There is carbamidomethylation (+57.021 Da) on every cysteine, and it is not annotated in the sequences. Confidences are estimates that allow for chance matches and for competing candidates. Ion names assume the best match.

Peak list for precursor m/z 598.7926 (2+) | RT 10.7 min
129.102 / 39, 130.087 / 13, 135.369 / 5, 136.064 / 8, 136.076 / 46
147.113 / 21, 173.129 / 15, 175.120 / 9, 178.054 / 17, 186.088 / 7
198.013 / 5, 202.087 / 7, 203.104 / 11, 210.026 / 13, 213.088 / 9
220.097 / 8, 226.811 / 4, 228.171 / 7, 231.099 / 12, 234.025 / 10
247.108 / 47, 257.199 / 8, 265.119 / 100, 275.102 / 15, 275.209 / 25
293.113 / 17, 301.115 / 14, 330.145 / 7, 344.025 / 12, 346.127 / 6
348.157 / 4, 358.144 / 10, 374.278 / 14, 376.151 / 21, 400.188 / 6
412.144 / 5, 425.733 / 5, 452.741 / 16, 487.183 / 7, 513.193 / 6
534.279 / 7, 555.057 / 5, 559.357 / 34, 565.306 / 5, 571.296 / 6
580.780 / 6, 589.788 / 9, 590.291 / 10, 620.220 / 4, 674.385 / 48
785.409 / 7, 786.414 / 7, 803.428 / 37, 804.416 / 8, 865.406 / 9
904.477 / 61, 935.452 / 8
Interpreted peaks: 147.11: y1 +K | 275.21: y2 +K | 374.28: y3 +V | 559.36: y5 +GQ | 674.39: y6 +D | 803.43: y7 +E | 904.48: y8 +T | 452.74: y8²⁺ | 534.28: y9²⁺ +Y | 293.11: b2 +EY | 129.10: y1-H2O | 130.09: y1-NH3 | 257.20: y2-H2O | 785.41: y7-H2O | 275.10: b2-H2O | 376.15: b3-H2O | 620.22: b5-H2O | 265.12: a2 | 589.79: precursor-H2O²⁺ | 186.09: int(GQ) | 203.10: int(TE-CO) | 213.09: int(TE-H2O) | 228.17: int(VK) | 231.10: int(TE) | 301.12: int(DGQ) | 346.13: int(TED) | 136.08: immonium Y | 590.29: precursor-H2O²⁺ isotope | 786.41: y7-H2O isotope
Best candidate: EYTEDGQVKK
Conf.: 99%
Elemental formula: C51H81N13O20
Calculated mass: 1195.5721 Da
Precursor mass error: -1.2 ppm
Backbone bonds with an ion: 8 of 9
Organism: Homo sapiens
Measured neutral mass: 1195.571 Da

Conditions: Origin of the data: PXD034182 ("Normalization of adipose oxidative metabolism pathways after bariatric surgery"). The sample derives from Homo sapiens. The peptides come from proteins digested with trypsin. Acquisition: HCD on Q Exactive HF.